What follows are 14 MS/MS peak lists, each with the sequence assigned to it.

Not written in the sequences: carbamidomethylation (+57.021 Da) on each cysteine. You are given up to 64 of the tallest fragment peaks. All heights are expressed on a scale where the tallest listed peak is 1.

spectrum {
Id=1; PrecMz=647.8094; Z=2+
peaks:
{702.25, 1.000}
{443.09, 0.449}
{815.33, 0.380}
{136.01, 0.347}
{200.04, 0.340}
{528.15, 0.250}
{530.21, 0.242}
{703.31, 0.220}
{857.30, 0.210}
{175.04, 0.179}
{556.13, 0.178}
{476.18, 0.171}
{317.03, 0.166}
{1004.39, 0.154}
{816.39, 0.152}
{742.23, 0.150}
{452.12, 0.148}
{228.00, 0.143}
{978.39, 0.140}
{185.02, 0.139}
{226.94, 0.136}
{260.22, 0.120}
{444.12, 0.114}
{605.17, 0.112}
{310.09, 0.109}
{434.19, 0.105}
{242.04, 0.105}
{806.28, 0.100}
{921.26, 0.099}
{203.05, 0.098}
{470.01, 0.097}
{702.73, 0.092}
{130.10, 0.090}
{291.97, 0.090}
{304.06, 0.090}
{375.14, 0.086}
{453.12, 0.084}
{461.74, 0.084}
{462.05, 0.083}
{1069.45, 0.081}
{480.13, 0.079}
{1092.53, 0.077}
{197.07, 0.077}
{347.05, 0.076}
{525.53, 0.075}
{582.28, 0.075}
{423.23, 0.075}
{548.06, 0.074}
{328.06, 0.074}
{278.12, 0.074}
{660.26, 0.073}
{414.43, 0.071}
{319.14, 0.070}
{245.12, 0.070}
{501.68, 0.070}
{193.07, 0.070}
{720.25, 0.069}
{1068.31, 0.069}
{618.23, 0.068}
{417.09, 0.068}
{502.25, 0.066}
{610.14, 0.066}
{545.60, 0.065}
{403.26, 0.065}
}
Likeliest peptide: DSGGYLPETDLK
Confidence: 99%
Next best: none in contention
Peak labels: 260.22 = y2+ | 375.14 = y3+ | 476.18 = y4+ | 605.17 = y5+ | 702.25 = y6+ | 815.33 = y7+ | 978.39 = y8+ | 1092.53 = y10+ | 203.05 = b2+ | 317.03 = b4+ | 480.13 = b5+ | 185.02 = b2-H2O+ | 462.05 = b5-H2O+ | 175.04 = a2+ | 452.12 = a5+ | 242.04 = b3-H2O+ or y2-H2O+ | 136.01 = imm. Y | 816.39 = y7+ isotope

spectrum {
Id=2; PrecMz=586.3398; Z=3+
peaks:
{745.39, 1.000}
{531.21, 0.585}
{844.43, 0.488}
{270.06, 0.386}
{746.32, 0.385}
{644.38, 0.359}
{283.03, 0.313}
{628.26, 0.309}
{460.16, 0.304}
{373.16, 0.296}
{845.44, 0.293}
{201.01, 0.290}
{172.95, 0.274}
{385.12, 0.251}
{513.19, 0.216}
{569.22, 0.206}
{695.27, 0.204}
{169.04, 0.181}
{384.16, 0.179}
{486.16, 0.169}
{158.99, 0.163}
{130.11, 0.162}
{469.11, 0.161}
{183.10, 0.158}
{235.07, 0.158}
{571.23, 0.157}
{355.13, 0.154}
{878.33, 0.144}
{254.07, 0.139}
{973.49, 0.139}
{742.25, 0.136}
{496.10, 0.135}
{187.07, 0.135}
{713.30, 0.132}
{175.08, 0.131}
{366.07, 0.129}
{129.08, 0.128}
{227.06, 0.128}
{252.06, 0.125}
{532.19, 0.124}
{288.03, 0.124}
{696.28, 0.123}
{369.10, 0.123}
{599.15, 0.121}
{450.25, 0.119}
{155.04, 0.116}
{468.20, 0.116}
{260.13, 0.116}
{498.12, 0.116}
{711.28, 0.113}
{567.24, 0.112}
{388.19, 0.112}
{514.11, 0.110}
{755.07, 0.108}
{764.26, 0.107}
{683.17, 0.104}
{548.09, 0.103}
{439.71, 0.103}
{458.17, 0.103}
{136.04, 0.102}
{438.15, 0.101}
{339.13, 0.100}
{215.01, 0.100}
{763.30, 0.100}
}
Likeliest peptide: LSSLPANTEVTLASLIK
Confidence: 99%
Next best: none in contention
Peak labels: 260.13 = y2+ | 373.16 = y3+ | 187.07 = y3++ | 460.16 = y4+ | 531.21 = y5+ | 644.38 = y6+ | 745.39 = y7+ | 844.43 = y8+ | 973.49 = y9+ | 201.01 = b2+ | 288.03 = b3+ | 569.22 = b6+ | 683.17 = b7+ | 355.13 = y3-H2O+ | 513.19 = y5-H2O+ | 270.06 = b3-H2O+ | 172.95 = a2+ | 532.19 = y5+ isotope | 746.32 = y7+ isotope | 845.44 = y8+ isotope

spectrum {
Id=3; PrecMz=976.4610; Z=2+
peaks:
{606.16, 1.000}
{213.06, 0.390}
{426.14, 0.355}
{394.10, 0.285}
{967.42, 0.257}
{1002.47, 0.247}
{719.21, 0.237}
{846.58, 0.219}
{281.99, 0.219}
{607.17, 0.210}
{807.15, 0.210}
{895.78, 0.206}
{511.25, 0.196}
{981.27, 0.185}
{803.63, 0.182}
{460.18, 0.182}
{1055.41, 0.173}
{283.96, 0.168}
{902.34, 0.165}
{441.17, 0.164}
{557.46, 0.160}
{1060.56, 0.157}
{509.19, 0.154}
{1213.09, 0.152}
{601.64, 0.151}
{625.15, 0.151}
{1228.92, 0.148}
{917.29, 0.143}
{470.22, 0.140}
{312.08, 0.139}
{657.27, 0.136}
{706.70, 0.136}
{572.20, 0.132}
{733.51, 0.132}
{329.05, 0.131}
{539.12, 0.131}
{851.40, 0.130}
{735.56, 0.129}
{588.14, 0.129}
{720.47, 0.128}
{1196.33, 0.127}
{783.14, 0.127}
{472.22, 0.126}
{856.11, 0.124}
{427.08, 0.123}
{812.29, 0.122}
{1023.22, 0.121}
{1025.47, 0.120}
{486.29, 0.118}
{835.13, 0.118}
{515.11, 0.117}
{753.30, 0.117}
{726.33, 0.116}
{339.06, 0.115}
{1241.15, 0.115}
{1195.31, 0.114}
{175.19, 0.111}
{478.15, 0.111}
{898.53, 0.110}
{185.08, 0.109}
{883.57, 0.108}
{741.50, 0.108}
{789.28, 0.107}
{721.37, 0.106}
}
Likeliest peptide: AFPDVNITLM[+15.9949]DIPDSCK
Confidence: 90%
Next best: none in contention
Peak labels: 394.10 = y3+ | 509.19 = y4+ | 606.16 = y5+ | 719.21 = y6+ | 981.27 = y8+ | 1195.31 = y10+ | 588.14 = y5-H2O+ | 967.42 = parent-H2O++ | 607.17 = y5+ isotope

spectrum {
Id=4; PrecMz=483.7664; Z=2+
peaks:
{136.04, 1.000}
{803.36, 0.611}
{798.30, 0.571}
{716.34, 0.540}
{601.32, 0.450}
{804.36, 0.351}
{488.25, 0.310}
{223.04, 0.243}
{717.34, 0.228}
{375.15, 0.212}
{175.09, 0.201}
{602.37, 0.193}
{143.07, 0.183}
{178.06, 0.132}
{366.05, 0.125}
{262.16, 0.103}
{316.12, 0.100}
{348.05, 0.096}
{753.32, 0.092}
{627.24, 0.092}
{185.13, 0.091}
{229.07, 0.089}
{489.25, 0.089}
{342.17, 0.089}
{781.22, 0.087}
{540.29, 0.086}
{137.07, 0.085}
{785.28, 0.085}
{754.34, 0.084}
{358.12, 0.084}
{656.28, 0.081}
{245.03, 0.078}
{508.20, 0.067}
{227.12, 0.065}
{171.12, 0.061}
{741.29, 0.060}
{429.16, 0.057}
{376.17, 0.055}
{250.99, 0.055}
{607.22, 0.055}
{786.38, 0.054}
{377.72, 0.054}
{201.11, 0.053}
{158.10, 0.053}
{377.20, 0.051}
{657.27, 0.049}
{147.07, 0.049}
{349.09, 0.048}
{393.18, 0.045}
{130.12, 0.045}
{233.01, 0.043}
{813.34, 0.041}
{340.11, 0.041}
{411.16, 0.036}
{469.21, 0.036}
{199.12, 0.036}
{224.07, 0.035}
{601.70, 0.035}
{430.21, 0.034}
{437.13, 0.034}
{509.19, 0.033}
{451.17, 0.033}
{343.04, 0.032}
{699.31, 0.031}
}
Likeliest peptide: YSDLLISR
Confidence: 99%
Next best: none in contention
Peak labels: 175.09 = y1+ | 262.16 = y2+ | 375.15 = y3+ | 488.25 = y4+ | 601.32 = y5+ | 716.34 = y6+ | 803.36 = y7+ | 250.99 = b2+ | 366.05 = b3+ | 158.10 = y1-NH3+ | 245.03 = y2-NH3+ | 358.12 = y3-NH3+ | 699.31 = y6-NH3+ | 233.01 = b2-H2O+ | 348.05 = b3-H2O+ | 223.04 = a2+ | 451.17 = a4+ | 376.17 = y3+ isotope | 489.25 = y4+ isotope | 717.34 = y6+ isotope | 804.36 = y7+ isotope

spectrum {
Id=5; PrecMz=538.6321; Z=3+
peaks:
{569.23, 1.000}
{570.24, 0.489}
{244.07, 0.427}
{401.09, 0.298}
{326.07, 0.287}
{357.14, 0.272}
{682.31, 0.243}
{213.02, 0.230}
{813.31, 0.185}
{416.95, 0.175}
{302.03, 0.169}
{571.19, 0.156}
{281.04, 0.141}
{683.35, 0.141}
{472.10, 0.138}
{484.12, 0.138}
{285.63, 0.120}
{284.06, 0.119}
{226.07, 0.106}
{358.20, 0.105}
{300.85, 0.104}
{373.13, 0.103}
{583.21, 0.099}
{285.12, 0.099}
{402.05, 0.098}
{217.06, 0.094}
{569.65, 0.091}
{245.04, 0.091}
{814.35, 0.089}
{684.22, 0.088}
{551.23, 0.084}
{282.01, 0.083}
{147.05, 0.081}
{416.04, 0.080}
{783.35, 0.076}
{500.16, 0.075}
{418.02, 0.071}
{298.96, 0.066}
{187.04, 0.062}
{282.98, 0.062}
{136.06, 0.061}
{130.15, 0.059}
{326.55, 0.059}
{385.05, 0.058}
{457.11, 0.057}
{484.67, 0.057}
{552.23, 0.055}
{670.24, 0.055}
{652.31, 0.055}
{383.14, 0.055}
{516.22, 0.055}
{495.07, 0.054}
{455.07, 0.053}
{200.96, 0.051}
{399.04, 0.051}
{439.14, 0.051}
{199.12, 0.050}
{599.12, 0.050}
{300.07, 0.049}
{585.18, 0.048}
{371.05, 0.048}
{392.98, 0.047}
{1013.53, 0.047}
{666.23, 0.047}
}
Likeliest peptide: VSDVVTSLMIPDLPK
Confidence: 99%
Next best: none in contention
Peak labels: 147.05 = y1+ | 244.07 = y2+ | 357.14 = y3+ | 472.10 = y4+ | 569.23 = y5+ | 682.31 = y6+ | 813.31 = y7+ | 1013.53 = y9+ | 187.04 = b2+ | 302.03 = b3+ | 401.09 = b4+ | 500.16 = b5+ | 226.07 = y2-H2O+ | 551.23 = y5-H2O+ | 284.06 = b3-H2O+ | 383.14 = b4-H2O+ | 583.21 = b6-H2O+ | 670.24 = b7-H2O+ | 783.35 = b8-H2O+ | 373.13 = a4+ | 402.05 = b4+ isotope | 683.35 = y6+ isotope | 814.35 = y7+ isotope

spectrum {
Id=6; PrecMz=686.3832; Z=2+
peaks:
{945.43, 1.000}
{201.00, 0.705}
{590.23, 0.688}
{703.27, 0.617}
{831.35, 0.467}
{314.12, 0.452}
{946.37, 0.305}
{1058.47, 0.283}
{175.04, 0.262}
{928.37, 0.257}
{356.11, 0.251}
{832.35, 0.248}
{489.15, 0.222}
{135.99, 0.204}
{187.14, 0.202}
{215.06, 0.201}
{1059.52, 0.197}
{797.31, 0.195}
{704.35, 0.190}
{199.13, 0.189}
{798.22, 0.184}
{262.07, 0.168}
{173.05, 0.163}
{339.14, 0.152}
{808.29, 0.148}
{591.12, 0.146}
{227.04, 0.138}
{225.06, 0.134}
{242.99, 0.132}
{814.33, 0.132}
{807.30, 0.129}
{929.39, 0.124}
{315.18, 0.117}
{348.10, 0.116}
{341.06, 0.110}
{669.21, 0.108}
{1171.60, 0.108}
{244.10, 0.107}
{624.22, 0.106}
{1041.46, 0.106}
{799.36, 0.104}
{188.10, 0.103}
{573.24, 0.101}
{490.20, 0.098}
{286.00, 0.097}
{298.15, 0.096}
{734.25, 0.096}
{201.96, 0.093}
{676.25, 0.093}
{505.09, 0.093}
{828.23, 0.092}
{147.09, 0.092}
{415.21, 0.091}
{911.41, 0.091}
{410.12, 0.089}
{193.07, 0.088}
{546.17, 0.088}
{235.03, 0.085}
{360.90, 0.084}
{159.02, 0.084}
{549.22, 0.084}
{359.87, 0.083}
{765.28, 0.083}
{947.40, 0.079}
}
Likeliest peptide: AELLNQITSNIR
Confidence: 99%
Next best: none in contention
Peak labels: 175.04 = y1+ | 489.15 = y4+ | 590.23 = y5+ | 703.27 = y6+ | 831.35 = y7+ | 945.43 = y8+ | 1058.47 = y9+ | 1171.60 = y10+ | 201.00 = b2+ | 314.12 = b3+ | 669.21 = b6+ | 573.24 = y5-NH3+ | 814.33 = y7-NH3+ | 928.37 = y8-NH3+ | 1041.46 = y9-NH3+ | 765.28 = b7-NH3+ | 173.05 = a2+ | 286.00 = a3+ | 490.20 = y4+ isotope | 591.12 = y5+ isotope | 704.35 = y6+ isotope | 832.35 = y7+ isotope | 929.39 = y8-NH3+ isotope | 946.37 = y8+ isotope | 1059.52 = y9+ isotope

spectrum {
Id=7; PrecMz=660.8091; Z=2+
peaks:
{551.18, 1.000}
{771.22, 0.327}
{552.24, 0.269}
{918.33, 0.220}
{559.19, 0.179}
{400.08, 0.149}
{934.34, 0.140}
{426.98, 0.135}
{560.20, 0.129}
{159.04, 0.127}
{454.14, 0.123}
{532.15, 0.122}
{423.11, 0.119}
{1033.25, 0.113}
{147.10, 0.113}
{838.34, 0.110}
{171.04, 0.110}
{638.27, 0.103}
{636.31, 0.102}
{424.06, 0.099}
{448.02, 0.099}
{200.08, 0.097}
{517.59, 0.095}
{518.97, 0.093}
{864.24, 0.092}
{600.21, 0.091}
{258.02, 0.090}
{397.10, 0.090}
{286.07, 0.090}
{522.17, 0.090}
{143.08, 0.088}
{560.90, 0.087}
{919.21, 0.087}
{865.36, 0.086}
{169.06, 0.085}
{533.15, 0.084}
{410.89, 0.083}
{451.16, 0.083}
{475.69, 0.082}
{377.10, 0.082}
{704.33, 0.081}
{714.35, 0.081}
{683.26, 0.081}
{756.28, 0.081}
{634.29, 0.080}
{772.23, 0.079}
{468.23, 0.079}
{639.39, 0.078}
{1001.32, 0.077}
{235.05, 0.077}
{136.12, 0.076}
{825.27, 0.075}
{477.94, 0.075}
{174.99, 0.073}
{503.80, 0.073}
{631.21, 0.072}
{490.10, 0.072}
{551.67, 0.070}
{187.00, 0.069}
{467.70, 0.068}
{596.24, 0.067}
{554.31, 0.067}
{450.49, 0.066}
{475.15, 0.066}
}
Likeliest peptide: VSTDFGYPGSYK
Confidence: 99%
Next best: none in contention
Peak labels: 147.10 = y1+ | 397.10 = y3+ | 454.14 = y4+ | 551.18 = y5+ | 714.35 = y6+ | 771.22 = y7+ | 918.33 = y8+ | 1033.25 = y9+ | 187.00 = b2+ | 169.06 = b2-H2O+ | 532.15 = b5-H2O+ | 159.04 = a2+ | 522.17 = a5+ | 136.12 = imm. Y | 772.23 = y7+ isotope | 919.21 = y8+ isotope

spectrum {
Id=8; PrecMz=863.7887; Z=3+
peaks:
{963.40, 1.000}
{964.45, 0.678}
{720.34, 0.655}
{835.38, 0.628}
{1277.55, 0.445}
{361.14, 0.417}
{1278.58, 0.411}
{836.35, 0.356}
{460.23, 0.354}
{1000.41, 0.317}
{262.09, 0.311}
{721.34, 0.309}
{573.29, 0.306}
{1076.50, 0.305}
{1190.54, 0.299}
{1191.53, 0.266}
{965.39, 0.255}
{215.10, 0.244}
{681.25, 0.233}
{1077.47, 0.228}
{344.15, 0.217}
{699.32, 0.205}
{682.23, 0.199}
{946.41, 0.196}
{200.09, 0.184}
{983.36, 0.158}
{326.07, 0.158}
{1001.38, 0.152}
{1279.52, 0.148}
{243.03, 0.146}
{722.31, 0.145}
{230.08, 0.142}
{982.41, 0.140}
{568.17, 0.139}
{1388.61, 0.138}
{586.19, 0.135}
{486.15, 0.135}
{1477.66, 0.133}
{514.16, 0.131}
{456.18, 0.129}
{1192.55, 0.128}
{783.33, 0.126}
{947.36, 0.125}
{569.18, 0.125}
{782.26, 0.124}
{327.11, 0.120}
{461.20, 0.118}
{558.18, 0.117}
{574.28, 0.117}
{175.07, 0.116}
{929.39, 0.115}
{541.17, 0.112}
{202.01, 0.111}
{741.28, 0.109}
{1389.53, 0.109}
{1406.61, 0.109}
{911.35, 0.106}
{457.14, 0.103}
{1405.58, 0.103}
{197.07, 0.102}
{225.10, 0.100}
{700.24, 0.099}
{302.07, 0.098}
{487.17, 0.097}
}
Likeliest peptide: EITQNLTEAIAQSNIQDFLVVSR
Confidence: 99%
Next best: none in contention
Peak labels: 175.07 = y1+ | 262.09 = y2+ | 361.14 = y3+ | 460.23 = y4+ | 573.29 = y5+ | 720.34 = y6+ | 835.38 = y7+ | 963.40 = y8+ | 1076.50 = y9+ | 1190.54 = y10+ | 1277.55 = y11+ | 1405.58 = y12+ | 243.03 = b2+ | 344.15 = b3+ | 586.19 = b5+ | 699.32 = b6+ | 929.39 = b8+ | 1000.41 = b9+ | 1388.61 = y12-NH3+ | 225.10 = b2-H2O+ | 326.07 = b3-H2O+ | 568.17 = b5-H2O+ | 681.25 = b6-H2O+ | 782.26 = b7-H2O+ | 783.33 = b7-NH3+ | 911.35 = b8-H2O+ | 982.41 = b9-H2O+ | 983.36 = b9-NH3+ | 215.10 = a2+ | 558.18 = a5+ | 946.41 = y8-NH3+ or y17++ | 461.20 = y4+ isotope | 574.28 = y5+ isotope | 721.34 = y6+ isotope | 836.35 = y7+ isotope | 964.45 = y8+ isotope | 1001.38 = b9+ isotope | 1077.47 = y9+ isotope | 1191.53 = y10+ isotope | 1278.58 = y11+ isotope | 1389.53 = y12-NH3+ isotope | 1406.61 = y12+ isotope

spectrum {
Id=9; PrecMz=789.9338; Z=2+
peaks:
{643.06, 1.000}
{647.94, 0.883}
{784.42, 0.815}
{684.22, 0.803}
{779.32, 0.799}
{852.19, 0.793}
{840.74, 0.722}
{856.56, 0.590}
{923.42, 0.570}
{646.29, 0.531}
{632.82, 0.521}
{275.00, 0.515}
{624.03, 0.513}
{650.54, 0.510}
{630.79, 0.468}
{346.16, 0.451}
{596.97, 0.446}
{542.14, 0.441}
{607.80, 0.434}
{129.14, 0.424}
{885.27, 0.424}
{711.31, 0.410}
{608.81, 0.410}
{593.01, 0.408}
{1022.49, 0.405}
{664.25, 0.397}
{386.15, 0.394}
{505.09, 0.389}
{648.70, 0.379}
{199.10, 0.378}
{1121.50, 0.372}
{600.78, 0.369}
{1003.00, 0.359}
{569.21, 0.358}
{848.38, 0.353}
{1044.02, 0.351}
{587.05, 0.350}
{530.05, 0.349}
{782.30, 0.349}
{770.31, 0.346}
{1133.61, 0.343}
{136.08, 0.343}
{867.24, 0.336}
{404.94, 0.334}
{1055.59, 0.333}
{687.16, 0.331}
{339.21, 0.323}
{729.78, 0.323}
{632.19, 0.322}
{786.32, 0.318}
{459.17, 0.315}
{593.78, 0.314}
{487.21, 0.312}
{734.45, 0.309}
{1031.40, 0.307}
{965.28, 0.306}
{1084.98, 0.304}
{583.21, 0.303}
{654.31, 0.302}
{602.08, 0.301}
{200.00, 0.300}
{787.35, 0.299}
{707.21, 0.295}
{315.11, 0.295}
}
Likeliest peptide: NSLNNLHDLVIAGAK
Confidence: 90%
Next best: none in contention
Peak labels: 275.00 = y3+ | 346.16 = y4+ | 459.17 = y5+ | 786.32 = y8+ | 923.42 = y9+ | 632.82 = y12++ | 315.11 = b3+

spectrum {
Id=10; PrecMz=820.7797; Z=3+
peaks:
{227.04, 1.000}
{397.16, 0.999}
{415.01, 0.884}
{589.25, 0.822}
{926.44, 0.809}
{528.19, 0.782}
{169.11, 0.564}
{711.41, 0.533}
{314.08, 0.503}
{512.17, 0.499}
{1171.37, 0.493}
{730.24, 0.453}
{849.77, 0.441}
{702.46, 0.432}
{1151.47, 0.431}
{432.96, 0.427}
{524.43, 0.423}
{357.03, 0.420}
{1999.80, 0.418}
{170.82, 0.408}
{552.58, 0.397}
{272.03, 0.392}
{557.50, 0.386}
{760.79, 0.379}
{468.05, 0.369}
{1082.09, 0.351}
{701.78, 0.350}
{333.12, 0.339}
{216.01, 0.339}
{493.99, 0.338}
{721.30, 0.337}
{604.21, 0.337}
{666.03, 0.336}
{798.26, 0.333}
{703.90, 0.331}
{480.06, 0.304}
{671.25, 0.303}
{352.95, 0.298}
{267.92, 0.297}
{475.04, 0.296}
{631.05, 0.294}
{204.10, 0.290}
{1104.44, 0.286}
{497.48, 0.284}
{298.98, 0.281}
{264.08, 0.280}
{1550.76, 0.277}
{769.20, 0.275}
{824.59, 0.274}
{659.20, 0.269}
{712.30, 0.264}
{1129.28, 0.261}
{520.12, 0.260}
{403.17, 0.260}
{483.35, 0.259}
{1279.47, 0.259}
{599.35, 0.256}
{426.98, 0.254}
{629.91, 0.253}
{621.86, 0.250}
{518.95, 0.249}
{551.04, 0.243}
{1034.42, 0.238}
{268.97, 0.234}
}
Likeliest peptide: [+42.0106]-TTSTLLFSPVEADLQLLTNNLK
Confidence: 90%
Next best: none in contention
Peak labels: 589.25 = y5+ | 702.46 = y6+ | 1171.37 = y10+ | 621.86 = y11++ | 432.96 = b4+ | 659.20 = b6+ | 1550.76 = y14-NH3+ | 227.04 = b2-H2O+ | 314.08 = b3-H2O+ | 415.01 = b4-H2O+ | 528.19 = b5-H2O+

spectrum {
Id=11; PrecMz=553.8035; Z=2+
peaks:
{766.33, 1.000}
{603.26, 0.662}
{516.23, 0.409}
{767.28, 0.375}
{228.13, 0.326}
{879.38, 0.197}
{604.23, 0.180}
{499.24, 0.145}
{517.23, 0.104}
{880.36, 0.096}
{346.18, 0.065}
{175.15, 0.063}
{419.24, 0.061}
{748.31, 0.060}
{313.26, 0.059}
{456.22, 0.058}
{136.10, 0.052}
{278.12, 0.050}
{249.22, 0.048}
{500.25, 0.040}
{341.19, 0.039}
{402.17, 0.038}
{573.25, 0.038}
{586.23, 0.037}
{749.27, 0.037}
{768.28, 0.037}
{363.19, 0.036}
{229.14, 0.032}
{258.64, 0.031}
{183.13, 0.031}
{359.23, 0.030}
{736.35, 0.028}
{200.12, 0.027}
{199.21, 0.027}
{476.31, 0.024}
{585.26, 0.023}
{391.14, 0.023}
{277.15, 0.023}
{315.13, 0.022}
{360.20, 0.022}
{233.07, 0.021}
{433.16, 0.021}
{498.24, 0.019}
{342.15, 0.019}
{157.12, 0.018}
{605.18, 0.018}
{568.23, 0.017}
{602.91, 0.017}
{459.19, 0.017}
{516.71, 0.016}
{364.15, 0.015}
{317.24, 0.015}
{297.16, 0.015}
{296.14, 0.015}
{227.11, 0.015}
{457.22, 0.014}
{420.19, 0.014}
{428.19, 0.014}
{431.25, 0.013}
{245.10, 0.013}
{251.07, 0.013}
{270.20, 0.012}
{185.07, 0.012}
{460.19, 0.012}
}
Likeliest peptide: GGLLYSPPFR
Confidence: 99%
Next best: none in contention
Peak labels: 175.15 = y1+ | 419.24 = y3+ | 516.23 = y4+ | 603.26 = y5+ | 766.33 = y6+ | 879.38 = y7+ | 228.13 = b3+ | 341.19 = b4+ | 402.17 = y3-NH3+ | 499.24 = y4-NH3+ | 585.26 = y5-H2O+ | 586.23 = y5-NH3+ | 748.31 = y6-H2O+ | 573.25 = b6-H2O+ | 200.12 = a3+ | 313.26 = a4+ | 136.10 = imm. Y | 420.19 = y3+ isotope | 500.25 = y4-NH3+ isotope | 604.23 = y5+ isotope | 767.28 = y6+ isotope | 880.36 = y7+ isotope

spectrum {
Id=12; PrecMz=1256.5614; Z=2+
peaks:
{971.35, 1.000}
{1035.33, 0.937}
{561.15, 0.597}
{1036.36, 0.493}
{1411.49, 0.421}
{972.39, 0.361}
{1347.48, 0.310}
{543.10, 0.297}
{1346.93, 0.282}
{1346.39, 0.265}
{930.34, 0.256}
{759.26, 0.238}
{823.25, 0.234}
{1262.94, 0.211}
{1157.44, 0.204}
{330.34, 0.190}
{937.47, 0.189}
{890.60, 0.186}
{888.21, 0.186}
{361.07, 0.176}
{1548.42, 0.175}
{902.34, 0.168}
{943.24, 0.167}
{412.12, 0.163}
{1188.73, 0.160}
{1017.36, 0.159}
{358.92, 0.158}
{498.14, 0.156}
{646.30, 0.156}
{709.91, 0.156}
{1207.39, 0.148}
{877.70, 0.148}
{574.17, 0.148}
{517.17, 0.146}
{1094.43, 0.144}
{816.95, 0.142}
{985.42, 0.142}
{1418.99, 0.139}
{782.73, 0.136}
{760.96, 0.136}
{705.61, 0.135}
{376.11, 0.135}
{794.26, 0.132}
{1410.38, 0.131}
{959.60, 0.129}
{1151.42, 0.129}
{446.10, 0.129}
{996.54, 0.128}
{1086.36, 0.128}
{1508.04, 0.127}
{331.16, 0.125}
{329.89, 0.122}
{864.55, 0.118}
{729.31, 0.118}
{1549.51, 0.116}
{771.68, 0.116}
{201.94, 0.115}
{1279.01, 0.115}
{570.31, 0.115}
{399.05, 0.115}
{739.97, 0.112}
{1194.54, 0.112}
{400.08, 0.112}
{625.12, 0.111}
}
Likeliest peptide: IVVDDPFNSDPYDPDLM[+15.9949]SDSVR
Confidence: 90%
Next best: none in contention
Peak labels: 361.07 = y3+ | 823.25 = y7+ | 1035.33 = y9+ | 1410.38 = y12+ | 705.61 = y12++ | 937.47 = y16++ | 1017.36 = y9-H2O+ | 399.05 = a4+ | 1036.36 = y9+ isotope

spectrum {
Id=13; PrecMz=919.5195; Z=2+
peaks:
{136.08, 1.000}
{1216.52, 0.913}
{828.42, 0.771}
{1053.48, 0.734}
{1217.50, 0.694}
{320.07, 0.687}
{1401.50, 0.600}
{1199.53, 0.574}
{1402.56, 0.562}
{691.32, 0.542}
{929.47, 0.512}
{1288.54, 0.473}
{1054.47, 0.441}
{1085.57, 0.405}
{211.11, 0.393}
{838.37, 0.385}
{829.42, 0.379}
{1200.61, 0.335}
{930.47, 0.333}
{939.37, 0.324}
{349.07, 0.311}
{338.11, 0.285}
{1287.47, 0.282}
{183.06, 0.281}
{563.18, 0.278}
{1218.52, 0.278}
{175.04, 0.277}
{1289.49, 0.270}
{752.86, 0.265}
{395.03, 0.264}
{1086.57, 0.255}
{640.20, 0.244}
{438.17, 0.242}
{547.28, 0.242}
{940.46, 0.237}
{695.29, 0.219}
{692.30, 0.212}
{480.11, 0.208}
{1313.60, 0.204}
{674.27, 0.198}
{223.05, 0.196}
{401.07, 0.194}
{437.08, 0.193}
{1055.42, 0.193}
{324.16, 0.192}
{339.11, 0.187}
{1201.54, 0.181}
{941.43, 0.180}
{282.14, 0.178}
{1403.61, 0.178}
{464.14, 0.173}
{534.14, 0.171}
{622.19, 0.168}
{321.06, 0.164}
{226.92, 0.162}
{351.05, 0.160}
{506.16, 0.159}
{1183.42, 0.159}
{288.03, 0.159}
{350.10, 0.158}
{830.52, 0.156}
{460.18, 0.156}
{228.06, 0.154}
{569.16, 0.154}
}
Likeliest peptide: EGEPLLNGVTPALSSLLK
Confidence: 90%
Next best: none in contention
Peak labels: 460.18 = y4+ | 547.28 = y5+ | 828.42 = y8+ | 929.47 = y9+ | 1085.57 = y11+ | 1199.53 = y12+ | 395.03 = b4-H2O+ | 288.03 = a3+ | 829.42 = y8+ isotope | 930.47 = y9+ isotope | 1086.57 = y11+ isotope | 1200.61 = y12+ isotope

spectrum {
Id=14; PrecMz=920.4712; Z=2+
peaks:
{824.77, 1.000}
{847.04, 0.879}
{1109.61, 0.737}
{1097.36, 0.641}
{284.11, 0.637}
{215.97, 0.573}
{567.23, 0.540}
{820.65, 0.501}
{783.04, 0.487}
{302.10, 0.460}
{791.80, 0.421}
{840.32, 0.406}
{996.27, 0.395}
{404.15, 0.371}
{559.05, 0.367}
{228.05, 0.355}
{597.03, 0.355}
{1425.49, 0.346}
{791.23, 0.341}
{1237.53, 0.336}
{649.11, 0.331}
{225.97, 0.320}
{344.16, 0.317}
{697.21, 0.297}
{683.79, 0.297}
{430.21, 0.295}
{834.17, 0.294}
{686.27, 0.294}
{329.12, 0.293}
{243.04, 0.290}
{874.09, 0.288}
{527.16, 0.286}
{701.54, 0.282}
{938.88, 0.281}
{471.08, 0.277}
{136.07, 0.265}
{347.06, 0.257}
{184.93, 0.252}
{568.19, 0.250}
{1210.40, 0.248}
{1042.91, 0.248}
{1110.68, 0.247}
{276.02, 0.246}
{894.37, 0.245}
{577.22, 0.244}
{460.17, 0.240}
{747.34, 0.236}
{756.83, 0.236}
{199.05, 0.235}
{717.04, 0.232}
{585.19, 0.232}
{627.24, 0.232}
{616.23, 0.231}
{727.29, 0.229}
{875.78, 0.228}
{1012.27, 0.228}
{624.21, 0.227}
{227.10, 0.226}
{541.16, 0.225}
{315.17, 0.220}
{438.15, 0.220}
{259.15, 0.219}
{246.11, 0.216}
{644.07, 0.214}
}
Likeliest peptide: STLLNTLTNSEVYAADK
Confidence: 90%
Next best: none in contention
Peak labels: 404.15 = y4+ | 567.23 = y5+ | 996.27 = y9+ | 1097.36 = y10+ | 1210.40 = y11+ | 1425.49 = y13+ | 302.10 = b3+ | 315.17 = y3-H2O+ | 284.11 = b3-H2O+ | 136.07 = imm. Y | 568.19 = y5+ isotope

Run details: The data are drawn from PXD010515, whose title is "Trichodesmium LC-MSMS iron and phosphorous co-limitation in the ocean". Material from Trichodesmium erythraeum IMS101 was analysed. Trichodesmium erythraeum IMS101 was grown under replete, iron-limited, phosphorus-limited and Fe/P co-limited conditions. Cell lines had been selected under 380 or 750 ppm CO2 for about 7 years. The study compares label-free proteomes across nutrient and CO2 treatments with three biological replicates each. Recorded for this sample: strain: IMS101. The peptides come from proteins digested with trypsin. Instrument: Orbitrap Fusion. Low-resolution MS/MS; allow 0.5 m/z on fragment masses.